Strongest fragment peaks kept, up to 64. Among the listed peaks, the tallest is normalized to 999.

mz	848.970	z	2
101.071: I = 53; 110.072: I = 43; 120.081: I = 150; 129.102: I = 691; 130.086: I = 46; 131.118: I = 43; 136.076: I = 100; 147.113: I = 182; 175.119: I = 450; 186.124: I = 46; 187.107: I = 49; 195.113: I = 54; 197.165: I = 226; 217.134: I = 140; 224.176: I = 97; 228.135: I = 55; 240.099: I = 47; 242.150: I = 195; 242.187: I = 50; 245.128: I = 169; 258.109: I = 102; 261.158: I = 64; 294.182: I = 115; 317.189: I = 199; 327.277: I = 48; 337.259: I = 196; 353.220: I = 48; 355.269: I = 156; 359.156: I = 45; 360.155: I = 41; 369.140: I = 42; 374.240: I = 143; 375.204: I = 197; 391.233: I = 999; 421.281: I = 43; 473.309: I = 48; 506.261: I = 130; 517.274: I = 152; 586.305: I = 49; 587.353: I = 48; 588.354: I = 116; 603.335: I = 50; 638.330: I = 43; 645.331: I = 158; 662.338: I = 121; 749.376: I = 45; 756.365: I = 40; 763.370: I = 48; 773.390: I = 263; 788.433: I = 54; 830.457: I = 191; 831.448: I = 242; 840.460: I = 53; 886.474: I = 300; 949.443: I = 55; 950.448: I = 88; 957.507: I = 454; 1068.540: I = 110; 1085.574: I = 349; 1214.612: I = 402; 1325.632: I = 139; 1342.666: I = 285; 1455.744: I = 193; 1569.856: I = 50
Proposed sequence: KLLQEQALQQAEAAR - 0.99
Theoretical neutral mass: 1695.9268 Da | Intensity explained: 47% | Backbone bonds with an ion: 11 of 14 | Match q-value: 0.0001 | Observed mass: 1695.925 Da | Order not fixed by the main ion series: K1-L2, A11-E12
Peak assignments:
101.071: Q immonium
175.119: y1
224.176: b2-H2O
240.099: internal QE-H2O
242.150: internal LQ
242.187: b2
258.109: internal QE
317.189: y3
327.277: a3
337.259: b3-H2O
355.269: b3
517.274: y5
645.331: y6
756.365: y7-NH3
773.390: y7
840.460: precursor-NH3^2
886.474: y8
957.507: y9
1068.540: y10-NH3
1085.574: y10
1214.612: y11
1325.632: y12-NH3
1342.666: y12
1455.744: y13

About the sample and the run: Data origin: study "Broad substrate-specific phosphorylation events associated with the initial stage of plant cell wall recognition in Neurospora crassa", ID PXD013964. Sample origin: Neurospora crassa. Recorded for this sample: strain: FGSC 2489; genotype: wild type; medium: Vogel's salts, pre-grown on 2% sucrose; treatment: glucomannodextrins; dose: 2 mM; time: 2 minute. Protease for the digest: trypsin. Mass spectrometer used: Q Exactive.